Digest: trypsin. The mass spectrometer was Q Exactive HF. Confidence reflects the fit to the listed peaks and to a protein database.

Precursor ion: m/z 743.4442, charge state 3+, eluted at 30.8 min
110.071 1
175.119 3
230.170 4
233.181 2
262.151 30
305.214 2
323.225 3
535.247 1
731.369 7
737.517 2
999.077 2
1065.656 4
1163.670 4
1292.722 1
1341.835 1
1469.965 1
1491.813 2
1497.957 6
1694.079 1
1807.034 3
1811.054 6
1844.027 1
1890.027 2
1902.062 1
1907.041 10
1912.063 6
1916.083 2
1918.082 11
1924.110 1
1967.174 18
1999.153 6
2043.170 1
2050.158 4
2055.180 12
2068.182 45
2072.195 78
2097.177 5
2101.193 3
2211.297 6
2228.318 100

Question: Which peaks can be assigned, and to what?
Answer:
175.12  y1 +R
262.15  y2 +S
535.25  y5 +ASD
731.37  y7 +PV
1163.67  y8 +K[+304.2071]
1292.72  y9 +E
1491.81  y11 +QA
737.52  b1 +[+304.2071]-K[+304.2071]
1065.66  b4 +QAE
1497.96  b5 +K[+304.2071]
1694.08  b7 +PV
1967.17  b10 +ASD
1469.97  a5
2228.32  p
305.21  whole tag

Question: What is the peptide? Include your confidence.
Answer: [+304.2071]-K[+304.2071]QAEK[+304.2071]PVASDSR (confidence 99%)